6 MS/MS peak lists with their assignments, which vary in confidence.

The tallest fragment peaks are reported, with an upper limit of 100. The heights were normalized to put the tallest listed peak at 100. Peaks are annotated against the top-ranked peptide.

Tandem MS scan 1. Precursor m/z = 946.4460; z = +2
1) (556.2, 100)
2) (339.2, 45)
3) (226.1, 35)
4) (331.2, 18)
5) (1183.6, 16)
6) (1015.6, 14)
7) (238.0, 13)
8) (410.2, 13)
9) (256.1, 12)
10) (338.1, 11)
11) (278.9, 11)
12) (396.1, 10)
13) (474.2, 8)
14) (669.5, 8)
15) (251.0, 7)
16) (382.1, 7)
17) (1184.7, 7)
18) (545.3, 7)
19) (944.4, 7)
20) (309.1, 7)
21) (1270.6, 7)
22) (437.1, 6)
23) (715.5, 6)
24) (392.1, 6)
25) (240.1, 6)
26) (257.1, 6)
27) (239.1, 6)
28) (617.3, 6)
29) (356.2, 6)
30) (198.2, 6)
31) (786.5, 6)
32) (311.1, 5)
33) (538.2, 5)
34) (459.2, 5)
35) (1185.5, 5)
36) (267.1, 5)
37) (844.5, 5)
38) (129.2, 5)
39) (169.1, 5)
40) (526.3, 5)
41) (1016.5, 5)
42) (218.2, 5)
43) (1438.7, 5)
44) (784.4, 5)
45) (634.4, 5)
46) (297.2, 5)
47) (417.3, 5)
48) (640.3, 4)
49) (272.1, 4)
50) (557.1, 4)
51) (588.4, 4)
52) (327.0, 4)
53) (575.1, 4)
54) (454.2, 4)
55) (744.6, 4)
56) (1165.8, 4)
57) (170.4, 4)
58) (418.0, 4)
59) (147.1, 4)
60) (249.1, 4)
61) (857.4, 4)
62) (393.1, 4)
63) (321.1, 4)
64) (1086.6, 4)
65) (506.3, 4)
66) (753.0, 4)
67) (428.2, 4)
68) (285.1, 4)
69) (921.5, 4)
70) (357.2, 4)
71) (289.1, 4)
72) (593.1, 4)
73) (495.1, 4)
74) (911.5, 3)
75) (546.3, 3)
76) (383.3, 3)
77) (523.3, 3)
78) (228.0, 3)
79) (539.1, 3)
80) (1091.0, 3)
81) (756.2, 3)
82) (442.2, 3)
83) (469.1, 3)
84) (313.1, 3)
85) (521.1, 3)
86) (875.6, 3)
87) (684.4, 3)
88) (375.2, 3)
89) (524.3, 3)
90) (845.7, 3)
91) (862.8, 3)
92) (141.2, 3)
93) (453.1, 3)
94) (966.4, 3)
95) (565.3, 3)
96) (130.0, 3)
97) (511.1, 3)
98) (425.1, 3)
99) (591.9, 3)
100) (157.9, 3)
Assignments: y(1)-H2O (129.2), y(1) (147.1), y(2) (218.2), y(3)-NH3 (272.1), b(2)-NH3 (278.9), b(3)-H3PO4 (285.1), y(3) (289.1), b(4)-H3PO4 (356.2), y(4) (417.3), b(4)-NH3 (437.1), b(5)-H3PO4 (453.1), b(4) (454.2), y(5) (474.2), b(6)-H3PO4 (524.3), y(6) (545.3), y(8) (715.5), y(9) (786.5), y(10) (857.4), y(11) (944.4), y(12) (1015.6), y(12) isotope (1016.5), y(13) (1086.6), y(14) (1183.6), y(14) isotope (1184.7), y(15) (1270.6), y(17) (1438.7)
Best candidate: QS[Phospho]SAPASPAASAAGLAGQAAK
Conf.: 70%
Could also be: QSS[Phospho]APASPAASAAGLAGQAAK 25%
Same sequence; the site is what is uncertain.
Protein match: Calcium/calmodulin-dependent protein kinase type II subunit gamma (Camk2g, P11730)
Position in protein: 319-339

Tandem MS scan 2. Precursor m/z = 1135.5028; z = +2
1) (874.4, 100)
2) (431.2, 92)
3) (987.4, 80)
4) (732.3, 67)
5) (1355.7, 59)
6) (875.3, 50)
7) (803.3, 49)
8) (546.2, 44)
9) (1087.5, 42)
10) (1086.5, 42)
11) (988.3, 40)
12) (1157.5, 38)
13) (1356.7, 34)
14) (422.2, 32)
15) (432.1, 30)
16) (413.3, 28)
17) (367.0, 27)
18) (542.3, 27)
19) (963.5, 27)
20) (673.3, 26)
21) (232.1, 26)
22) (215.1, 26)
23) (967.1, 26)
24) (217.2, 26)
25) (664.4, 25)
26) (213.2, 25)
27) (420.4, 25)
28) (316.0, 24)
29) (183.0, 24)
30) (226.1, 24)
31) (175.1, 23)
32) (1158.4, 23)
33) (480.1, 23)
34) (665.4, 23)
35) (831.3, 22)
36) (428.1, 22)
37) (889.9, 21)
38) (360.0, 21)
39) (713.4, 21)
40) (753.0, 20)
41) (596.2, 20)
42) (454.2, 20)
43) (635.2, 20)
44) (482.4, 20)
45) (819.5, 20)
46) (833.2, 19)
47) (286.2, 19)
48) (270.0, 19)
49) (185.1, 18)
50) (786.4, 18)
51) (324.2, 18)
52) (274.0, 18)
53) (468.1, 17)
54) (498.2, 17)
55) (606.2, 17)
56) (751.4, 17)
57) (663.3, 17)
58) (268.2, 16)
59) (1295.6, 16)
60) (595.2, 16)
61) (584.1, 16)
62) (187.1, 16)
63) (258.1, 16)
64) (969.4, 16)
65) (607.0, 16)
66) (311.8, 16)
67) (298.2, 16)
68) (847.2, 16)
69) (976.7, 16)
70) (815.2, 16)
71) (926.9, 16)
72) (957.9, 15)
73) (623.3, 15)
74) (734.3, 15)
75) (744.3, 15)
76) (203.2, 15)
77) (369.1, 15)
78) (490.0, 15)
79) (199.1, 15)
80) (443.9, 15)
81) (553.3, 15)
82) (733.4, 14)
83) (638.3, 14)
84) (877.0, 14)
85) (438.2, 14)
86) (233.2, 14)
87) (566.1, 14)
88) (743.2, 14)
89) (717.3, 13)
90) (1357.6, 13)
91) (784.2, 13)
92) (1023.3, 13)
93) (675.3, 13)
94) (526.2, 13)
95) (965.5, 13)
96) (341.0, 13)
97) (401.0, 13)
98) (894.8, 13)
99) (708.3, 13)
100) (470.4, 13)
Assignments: none made
Best candidate: unknown

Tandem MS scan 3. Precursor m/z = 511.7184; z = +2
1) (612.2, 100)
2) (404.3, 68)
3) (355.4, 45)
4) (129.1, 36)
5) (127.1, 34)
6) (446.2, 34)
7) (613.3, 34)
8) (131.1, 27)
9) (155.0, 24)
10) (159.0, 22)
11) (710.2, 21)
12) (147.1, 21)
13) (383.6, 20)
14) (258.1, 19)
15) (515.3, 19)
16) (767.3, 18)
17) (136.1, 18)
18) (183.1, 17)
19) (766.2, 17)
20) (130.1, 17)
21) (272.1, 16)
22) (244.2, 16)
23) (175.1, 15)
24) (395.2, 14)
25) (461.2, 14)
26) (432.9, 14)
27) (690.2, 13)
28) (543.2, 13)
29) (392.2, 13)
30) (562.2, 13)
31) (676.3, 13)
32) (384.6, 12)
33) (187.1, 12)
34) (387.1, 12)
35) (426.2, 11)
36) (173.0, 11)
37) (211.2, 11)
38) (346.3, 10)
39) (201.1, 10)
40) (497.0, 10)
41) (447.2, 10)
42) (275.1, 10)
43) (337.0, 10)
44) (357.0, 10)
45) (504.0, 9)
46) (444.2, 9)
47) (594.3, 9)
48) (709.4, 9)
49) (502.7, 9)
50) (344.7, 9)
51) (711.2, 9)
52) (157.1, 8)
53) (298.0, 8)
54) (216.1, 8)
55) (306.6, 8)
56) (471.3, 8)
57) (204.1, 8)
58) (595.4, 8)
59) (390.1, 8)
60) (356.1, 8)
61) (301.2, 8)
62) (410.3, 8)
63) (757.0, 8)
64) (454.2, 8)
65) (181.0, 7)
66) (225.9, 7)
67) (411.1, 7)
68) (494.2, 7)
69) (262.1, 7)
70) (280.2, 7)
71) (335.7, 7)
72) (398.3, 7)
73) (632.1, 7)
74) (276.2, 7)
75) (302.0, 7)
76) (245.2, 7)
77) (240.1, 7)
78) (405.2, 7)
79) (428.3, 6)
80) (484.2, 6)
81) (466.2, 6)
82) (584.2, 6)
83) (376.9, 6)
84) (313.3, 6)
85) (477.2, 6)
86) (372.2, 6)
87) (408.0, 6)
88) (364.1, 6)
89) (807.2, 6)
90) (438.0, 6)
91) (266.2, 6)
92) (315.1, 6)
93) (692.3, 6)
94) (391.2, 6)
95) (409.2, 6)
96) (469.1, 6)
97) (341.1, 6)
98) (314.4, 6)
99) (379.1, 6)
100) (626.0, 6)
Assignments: a(2) (131.1), b(2) (159.0), y(1) (175.1), b(3) (216.1), y(2) (262.1), b(4) (313.3), y(7)-H3PO4++ or y(6)++ (355.4), b(5)-H2O (392.2), y(7)++ (404.3), b(5) (410.3), y(8)++ (432.9), y(4) (446.2), y(4) isotope (447.2), precursor-H2O++ (502.7), y(5)-H3PO4 (515.3), y(6)-H3PO4 (612.2), y(6)-H2O (692.3), y(7)-H3PO4 (709.4), y(6) (710.2), y(6) isotope (711.2), y(7) (807.2)
Best candidate: SAGPPS[Phospho]PSSR
Conf.: 95%
Protein match: Drebrin-like protein (Dbnl, Q9JHL4)
Position in protein: 230-239

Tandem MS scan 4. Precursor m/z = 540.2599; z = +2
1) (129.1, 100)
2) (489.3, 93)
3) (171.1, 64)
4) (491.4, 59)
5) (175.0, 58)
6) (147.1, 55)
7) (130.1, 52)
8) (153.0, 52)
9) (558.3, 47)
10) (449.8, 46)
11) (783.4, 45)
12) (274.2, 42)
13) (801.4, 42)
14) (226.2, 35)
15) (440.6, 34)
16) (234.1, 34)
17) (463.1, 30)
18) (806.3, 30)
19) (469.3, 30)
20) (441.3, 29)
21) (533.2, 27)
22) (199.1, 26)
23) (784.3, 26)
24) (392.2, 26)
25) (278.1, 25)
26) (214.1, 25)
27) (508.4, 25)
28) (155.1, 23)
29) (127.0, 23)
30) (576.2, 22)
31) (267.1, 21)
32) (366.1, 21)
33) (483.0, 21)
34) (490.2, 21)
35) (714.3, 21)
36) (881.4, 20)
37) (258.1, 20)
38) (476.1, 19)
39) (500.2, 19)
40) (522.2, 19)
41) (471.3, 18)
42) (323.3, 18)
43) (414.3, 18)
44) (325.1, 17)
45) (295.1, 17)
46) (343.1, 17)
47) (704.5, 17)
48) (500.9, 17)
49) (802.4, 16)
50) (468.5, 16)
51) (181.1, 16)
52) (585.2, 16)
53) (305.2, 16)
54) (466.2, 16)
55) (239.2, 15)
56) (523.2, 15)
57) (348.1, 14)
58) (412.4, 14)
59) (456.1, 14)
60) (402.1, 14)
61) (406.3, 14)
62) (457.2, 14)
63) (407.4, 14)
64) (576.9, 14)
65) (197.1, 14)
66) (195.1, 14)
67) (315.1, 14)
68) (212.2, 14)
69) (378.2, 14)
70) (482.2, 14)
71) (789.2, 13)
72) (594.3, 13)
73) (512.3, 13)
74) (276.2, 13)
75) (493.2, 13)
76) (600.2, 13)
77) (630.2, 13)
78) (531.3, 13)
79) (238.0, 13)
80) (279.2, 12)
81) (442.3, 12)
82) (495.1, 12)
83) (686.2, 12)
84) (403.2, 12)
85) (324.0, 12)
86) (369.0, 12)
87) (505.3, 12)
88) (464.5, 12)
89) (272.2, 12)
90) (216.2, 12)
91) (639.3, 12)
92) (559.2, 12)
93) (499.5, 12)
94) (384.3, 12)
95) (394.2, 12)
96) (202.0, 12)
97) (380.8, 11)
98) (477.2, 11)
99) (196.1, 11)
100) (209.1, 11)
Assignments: y(1)-H2O (129.1), y(1) (147.1), b(2)-H3PO4 (181.1), y(2)-H2O (216.2), y(2) (234.1), b(3)-H3PO4 (278.1), y(3) (305.2), a(3) (348.1), y(4) (392.2), b(4)-H3PO4 (406.3), y(9)++ (449.8), y(5)-H2O (471.3), y(5) (489.3), y(5) isotope (490.2), precursor-H3PO4++ (491.4), b(5)-H3PO4 (493.2), precursor-H2O++ (531.3), y(6) (576.2), y(8) (801.4), y(8) isotope (802.4)
Best candidate: T[Phospho]PPKSPSASK
Conf.: 70%
Could also be: TPPKS[Phospho]PSASK 30%
Same sequence; the site is what is uncertain.
Protein match: Microtubule-associated protein tau (Mapt, P19332)
Position in protein: 542-551

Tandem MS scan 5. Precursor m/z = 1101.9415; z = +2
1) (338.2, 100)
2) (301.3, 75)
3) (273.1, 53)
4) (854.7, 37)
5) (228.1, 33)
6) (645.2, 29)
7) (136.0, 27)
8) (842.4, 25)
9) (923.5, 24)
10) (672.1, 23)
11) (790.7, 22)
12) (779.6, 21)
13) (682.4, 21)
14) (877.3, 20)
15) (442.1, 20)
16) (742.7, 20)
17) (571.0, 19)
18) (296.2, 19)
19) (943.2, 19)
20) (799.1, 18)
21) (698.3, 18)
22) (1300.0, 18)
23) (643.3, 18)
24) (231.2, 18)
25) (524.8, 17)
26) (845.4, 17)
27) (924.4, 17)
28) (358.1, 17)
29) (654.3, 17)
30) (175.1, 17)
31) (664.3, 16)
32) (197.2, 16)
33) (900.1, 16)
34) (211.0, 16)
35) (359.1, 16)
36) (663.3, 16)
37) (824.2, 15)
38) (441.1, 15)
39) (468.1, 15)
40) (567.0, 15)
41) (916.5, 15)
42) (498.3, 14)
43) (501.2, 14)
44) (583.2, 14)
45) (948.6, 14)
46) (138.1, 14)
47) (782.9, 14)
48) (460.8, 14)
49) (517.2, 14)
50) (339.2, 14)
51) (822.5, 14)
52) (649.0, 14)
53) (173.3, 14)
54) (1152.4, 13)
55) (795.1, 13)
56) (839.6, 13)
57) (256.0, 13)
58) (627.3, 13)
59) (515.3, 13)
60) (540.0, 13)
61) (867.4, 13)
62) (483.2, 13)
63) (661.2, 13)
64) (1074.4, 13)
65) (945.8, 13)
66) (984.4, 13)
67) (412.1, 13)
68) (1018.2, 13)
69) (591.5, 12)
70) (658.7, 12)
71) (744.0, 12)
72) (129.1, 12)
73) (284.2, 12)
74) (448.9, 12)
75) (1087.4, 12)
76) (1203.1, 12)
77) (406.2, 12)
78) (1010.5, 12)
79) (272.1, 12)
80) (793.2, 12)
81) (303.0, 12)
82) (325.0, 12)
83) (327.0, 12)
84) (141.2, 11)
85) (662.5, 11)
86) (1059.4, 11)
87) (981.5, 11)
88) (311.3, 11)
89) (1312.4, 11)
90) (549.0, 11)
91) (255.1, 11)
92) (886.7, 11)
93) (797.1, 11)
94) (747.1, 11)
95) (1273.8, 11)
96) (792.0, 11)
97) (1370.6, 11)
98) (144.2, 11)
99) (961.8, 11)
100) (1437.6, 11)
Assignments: imm. Y (136.0), y(1) (175.1), a(2) (273.1), b(2) (301.3), y(2) (338.2), b(3) (358.1), b(6)-H2O (643.3), b(6) (661.2), y(6) (698.3), b(7) (824.2), y(16)++ (923.5)
Best candidate: HYGCSLYS[Phospho]AIQSDTSGDYR
Conf.: 75%
Could also be: HYGCSLYSAIQS[Phospho]DTSGDYR 10%; HYGCSLY[Phospho]SAIQSDTSGDYR 5%
Same sequence; the site is what is uncertain.
Protein match: Annexin A3 (Anxa3, P14669)
Position in protein: 295-313

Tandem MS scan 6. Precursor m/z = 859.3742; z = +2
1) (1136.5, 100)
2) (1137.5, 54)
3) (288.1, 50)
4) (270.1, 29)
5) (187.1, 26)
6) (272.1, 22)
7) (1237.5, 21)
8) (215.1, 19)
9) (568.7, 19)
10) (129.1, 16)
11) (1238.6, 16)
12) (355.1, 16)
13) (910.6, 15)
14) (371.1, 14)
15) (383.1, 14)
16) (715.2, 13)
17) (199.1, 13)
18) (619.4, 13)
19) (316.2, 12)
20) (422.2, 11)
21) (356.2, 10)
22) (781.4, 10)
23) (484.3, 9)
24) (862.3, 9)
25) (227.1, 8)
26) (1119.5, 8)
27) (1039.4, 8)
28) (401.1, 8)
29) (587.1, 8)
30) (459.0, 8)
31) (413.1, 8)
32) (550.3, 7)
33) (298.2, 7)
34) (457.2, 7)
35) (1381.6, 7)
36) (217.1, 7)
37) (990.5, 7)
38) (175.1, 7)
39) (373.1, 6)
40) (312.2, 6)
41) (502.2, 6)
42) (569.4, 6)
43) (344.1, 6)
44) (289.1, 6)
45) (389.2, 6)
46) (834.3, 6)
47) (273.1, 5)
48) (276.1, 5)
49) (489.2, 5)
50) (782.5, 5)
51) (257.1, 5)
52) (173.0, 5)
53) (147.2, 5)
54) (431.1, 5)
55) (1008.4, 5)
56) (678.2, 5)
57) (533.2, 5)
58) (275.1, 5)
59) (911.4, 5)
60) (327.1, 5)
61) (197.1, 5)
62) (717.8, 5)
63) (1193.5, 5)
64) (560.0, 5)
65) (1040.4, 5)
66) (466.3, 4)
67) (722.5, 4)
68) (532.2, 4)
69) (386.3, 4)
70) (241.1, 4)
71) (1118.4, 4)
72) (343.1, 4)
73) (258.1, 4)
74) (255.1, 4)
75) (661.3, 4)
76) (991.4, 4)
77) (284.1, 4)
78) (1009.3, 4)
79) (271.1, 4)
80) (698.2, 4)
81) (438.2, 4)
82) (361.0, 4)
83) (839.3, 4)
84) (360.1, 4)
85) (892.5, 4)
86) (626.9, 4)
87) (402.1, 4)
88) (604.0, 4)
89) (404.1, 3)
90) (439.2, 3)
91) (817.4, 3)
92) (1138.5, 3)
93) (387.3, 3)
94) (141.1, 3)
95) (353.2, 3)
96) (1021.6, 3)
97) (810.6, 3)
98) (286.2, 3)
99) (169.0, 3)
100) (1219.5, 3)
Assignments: y(1)-H2O (129.1), y(1) (147.2), b(2)-H2O (169.0), b(2) (187.1), y(2)-H2O (257.1), b(3)-H2O (270.1), y(2) (275.1), b(3) (288.1), b(4)-H2O (383.1), b(4) (401.1), y(3) (422.2), b(5)-H3PO4 (484.3), y(4)-NH3 (533.2), y(4) (550.3), y(9)++ (568.7), y(6) (781.4), y(6) isotope (782.5), b(8)-H3PO4 (839.3), y(7)-H2O (892.5), y(7) (910.6), y(7) isotope (911.4), y(8) (1039.4), y(9)-NH3 (1119.5), y(9) (1136.5), y(9) isotope (1137.5), y(10)-H3PO4 (1219.5)
Best candidate: ADTLT[Phospho]PEECQQFKK
Conf.: 75%
Could also be: ADT[Phospho]LTPEECQQFKK 25%
Same sequence; the site is what is uncertain.
Protein match: Septin-7 (Septin7, Q9WVC0)
Position in protein: 195-208

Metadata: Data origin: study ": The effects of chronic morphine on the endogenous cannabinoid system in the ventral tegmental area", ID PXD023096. Sample source (organism): Rattus norvegicus. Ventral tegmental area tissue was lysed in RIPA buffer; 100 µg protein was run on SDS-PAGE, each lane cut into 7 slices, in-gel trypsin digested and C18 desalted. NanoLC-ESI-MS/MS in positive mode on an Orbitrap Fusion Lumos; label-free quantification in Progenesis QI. What were the spectra measured on? Orbitrap Fusion Lumos. Expect fragment mass errors of up to 0.5 m/z.